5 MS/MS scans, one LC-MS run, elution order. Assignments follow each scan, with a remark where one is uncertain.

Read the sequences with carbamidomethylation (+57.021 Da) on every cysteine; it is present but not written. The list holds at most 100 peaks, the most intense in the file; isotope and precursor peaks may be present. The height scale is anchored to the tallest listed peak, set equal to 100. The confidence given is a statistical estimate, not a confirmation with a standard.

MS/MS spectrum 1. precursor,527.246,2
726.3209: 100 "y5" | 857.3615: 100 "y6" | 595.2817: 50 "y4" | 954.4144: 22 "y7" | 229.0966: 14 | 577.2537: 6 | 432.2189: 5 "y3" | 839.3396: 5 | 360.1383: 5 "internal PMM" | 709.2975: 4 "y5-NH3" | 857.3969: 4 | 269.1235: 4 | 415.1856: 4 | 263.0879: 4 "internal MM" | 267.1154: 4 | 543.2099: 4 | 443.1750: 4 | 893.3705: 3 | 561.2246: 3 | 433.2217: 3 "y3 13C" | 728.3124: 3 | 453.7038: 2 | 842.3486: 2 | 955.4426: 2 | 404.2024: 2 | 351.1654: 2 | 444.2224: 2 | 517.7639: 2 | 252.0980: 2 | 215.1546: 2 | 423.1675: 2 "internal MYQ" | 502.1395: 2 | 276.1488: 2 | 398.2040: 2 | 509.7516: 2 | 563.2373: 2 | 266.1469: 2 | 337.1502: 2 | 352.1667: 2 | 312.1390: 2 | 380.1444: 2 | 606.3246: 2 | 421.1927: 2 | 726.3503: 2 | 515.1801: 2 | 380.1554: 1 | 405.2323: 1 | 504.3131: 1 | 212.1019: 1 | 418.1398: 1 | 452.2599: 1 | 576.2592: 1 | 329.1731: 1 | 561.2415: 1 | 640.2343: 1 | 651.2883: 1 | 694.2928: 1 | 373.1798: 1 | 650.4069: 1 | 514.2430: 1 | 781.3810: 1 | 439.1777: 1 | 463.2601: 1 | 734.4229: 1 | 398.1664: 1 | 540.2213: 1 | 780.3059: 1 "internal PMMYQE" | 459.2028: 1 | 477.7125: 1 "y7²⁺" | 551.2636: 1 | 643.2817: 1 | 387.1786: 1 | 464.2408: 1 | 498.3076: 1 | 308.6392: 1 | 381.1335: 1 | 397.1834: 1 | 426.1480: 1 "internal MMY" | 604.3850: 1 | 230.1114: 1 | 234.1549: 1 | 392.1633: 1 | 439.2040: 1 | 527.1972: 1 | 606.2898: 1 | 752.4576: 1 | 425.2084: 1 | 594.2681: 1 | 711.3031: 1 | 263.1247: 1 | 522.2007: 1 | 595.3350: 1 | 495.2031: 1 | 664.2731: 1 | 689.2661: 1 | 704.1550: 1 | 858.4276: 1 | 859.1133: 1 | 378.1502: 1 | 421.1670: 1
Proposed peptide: VPMMYQER, probability 0.99
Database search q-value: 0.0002
Observed mass: 1052.477 Da

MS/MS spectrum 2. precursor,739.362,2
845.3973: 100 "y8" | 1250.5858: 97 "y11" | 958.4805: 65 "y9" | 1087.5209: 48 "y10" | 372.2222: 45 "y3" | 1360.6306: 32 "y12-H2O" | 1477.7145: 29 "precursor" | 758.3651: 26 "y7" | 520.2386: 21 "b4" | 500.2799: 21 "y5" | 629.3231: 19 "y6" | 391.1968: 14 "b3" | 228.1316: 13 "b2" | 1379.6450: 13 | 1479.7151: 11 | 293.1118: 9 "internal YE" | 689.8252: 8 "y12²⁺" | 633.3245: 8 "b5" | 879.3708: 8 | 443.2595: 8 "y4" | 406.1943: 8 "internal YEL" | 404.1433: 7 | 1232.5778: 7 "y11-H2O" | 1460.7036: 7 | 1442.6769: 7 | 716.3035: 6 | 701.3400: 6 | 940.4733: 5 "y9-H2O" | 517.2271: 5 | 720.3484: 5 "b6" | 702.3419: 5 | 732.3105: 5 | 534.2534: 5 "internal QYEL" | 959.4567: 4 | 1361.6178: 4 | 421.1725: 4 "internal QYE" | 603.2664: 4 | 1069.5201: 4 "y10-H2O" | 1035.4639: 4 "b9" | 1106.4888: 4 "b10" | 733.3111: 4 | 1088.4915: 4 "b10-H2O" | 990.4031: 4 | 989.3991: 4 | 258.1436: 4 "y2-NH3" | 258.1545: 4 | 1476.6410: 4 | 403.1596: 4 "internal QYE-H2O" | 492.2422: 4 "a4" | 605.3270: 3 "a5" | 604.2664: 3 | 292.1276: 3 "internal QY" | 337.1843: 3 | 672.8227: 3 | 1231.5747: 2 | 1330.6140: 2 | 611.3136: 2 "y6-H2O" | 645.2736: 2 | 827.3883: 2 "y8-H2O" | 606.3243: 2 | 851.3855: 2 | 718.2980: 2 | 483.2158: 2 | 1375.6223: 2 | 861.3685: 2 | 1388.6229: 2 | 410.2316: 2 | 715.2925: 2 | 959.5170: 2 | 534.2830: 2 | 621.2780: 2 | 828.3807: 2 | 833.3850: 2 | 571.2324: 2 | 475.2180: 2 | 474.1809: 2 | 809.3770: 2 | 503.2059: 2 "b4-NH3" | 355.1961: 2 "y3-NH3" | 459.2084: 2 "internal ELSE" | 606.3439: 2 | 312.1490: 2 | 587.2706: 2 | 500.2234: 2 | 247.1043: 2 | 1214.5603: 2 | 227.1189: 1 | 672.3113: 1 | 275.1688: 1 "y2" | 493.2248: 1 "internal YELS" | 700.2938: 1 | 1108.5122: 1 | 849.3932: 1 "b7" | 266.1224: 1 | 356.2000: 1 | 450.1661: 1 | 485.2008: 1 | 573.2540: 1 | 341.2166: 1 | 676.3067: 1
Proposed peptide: VQYELSEEGAPQK, probability 0.99
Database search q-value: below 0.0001
Protein match: Fibronectin (LOC113044581, A0A6P6JME4)
Observed mass: 1476.709 Da

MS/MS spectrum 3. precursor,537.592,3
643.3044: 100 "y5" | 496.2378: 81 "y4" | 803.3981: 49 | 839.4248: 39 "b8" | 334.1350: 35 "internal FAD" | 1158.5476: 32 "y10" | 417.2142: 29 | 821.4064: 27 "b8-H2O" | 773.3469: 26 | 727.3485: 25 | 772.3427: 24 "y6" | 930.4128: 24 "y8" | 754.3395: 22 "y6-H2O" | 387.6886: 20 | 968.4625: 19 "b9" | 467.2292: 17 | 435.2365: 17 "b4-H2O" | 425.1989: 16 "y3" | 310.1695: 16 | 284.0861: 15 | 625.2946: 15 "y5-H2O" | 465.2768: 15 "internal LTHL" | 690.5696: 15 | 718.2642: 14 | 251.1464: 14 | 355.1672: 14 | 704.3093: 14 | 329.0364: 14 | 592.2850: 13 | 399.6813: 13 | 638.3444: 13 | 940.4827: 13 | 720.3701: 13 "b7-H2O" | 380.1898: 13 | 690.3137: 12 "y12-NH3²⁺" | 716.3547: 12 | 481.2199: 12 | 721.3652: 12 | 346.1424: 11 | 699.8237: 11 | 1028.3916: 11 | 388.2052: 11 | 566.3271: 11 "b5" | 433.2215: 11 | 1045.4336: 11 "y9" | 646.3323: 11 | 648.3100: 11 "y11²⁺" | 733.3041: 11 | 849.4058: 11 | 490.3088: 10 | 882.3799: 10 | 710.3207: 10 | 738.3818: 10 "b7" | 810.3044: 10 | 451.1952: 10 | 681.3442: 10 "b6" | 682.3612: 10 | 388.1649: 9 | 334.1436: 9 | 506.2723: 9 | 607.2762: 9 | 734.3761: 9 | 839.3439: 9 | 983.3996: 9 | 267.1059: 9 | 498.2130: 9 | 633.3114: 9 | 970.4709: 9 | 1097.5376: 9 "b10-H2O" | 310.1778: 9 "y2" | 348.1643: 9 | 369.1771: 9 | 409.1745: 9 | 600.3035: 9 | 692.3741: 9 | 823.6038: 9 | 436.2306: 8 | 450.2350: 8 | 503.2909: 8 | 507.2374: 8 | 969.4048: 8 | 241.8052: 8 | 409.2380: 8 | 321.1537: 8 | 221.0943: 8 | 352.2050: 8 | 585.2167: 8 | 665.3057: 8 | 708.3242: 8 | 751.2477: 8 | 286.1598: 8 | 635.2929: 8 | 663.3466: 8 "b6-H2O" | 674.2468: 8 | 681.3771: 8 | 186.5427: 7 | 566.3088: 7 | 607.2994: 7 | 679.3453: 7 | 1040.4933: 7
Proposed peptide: TLTHLDGTEFADYK, probability 0.99
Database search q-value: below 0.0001
Protein match: Apolipoprotein A-I-2-like (LOC113058252, A0A6P6LEJ7)
Observed mass: 1609.754 Da

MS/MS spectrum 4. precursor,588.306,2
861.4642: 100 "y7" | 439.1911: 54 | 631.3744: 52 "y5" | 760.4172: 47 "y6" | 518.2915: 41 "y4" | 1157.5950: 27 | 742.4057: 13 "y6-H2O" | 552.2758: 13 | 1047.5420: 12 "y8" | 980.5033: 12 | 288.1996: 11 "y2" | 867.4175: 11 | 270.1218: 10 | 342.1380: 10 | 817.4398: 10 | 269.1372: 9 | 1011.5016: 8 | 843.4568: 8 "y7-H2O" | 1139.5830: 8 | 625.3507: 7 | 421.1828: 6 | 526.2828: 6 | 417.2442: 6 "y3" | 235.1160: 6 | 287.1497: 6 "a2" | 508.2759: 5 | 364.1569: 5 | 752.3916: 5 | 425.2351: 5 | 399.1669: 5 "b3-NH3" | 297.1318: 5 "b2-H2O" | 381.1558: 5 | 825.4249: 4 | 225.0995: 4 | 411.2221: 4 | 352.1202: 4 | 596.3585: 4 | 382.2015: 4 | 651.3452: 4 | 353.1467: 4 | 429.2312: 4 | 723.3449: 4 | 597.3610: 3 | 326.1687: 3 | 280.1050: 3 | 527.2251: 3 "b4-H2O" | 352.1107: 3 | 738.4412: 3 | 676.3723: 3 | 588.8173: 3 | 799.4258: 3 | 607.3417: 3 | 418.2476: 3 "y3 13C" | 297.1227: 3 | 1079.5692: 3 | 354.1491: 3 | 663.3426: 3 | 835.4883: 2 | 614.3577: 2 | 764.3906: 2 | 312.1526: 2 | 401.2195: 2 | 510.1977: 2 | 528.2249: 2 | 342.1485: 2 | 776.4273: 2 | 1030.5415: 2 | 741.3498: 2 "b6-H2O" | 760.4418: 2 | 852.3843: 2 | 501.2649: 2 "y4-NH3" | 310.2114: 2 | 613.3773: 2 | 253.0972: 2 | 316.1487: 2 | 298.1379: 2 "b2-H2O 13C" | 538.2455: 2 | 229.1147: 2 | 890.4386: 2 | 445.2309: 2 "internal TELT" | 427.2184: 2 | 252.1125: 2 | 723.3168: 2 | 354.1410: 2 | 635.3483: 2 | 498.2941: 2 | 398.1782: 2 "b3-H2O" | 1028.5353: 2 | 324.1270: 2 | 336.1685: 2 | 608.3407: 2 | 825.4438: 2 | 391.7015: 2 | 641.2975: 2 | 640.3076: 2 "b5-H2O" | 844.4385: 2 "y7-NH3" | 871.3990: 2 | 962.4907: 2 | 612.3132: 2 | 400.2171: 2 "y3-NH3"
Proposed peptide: QWTELTELR, probability 0.99
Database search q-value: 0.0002
Protein match: Uncharacterized protein LOC113062365 (LOC113062365, A0A6P6LTY4)
Observed mass: 1174.597 Da

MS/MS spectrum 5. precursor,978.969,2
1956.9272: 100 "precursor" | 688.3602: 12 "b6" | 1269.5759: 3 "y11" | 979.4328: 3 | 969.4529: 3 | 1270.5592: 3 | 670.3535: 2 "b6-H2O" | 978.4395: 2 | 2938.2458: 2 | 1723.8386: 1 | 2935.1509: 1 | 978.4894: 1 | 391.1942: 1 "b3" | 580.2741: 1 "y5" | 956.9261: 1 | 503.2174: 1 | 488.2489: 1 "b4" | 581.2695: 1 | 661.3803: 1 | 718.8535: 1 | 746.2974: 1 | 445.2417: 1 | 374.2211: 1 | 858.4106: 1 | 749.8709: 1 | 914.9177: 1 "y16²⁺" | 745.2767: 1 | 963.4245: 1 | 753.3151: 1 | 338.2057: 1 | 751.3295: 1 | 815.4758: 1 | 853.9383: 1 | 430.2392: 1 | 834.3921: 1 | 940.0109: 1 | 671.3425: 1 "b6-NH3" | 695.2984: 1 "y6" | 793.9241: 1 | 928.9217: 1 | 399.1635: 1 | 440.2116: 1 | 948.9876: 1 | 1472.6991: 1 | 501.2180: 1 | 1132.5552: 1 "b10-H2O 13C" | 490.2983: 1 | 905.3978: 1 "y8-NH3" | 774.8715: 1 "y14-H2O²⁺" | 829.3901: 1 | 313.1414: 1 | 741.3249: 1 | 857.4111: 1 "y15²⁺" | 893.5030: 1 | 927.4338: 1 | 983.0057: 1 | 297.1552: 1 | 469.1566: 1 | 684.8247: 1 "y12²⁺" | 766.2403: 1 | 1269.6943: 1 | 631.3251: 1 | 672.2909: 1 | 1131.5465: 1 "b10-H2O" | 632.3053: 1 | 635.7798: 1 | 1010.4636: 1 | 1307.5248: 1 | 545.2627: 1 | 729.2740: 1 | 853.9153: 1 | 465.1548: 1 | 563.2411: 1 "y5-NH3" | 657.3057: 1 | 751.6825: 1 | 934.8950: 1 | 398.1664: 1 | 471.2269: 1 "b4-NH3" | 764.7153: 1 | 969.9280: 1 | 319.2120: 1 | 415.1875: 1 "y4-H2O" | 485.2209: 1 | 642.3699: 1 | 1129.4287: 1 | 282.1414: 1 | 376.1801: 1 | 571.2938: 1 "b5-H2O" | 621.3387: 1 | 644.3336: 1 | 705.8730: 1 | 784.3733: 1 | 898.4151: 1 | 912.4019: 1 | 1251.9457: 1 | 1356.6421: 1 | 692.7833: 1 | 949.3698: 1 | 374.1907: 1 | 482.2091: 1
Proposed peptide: KDFPTVPYSNLDFNDGK, probability 0.60
Observed mass: 1955.923 Da

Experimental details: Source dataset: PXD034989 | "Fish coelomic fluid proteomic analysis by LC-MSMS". The digesting enzyme was trypsin. The data come from timsTOF Pro.